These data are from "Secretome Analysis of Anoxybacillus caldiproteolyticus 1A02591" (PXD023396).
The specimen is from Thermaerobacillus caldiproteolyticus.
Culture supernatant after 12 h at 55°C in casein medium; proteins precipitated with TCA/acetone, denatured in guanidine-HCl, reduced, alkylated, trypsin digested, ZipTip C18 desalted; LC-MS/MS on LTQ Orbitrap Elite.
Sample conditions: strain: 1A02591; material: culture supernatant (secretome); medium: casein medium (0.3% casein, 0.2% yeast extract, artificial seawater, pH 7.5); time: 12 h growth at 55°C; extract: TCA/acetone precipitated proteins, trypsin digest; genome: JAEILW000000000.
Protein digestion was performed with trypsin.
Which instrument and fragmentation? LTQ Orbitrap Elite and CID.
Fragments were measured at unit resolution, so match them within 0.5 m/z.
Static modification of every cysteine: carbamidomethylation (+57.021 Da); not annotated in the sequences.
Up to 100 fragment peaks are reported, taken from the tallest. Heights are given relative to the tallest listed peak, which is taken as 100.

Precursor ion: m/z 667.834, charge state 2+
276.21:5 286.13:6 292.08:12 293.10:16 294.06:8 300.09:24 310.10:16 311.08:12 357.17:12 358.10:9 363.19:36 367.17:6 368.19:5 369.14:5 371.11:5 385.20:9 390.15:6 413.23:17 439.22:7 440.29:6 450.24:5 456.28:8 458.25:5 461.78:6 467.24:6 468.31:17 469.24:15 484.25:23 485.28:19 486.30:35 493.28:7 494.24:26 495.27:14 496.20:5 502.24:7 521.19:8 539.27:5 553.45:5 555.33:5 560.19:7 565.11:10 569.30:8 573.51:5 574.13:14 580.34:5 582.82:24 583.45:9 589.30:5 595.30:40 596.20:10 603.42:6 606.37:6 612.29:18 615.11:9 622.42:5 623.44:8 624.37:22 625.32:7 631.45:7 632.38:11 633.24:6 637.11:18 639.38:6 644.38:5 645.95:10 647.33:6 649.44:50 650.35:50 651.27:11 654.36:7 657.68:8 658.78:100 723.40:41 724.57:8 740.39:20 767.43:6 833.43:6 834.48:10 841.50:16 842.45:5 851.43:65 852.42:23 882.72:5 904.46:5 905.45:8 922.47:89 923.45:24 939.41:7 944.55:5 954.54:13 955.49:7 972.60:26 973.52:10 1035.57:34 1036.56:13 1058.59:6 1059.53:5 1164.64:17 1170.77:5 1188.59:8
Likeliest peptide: AVEIAQQTMSEK
Reliability: near certain
Runners-up: -
Mods: none
Intensity explained: 55%
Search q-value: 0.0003
Protein's organism: Thermaerobacillus caldiproteolyticus
Order taken from the database: none
Assigned peaks:
276.21,y2
300.09,b3
363.19,y3
385.20,a4
413.23,b4
456.28,a5
461.78,y8²⁺
484.25,b5
494.24,y4
582.82,y10²⁺
595.30,y5
596.20,y5 13C
612.29,b6
632.38,y11²⁺
658.78,precursor-H2O²⁺
723.40,y6
724.57,y6 13C
740.39,b7
833.43,y7-H2O
841.50,b8
842.45,b8 13C
851.43,y7
852.42,y7 13C
904.46,y8-H2O
905.45,y8-NH3
922.47,y8
923.45,y8 13C
944.55,a9
954.54,b9-H2O
972.60,b9
973.52,b9 13C
1035.57,y9
1036.56,y9 13C
1059.53,b10
1164.64,y10
1188.59,b11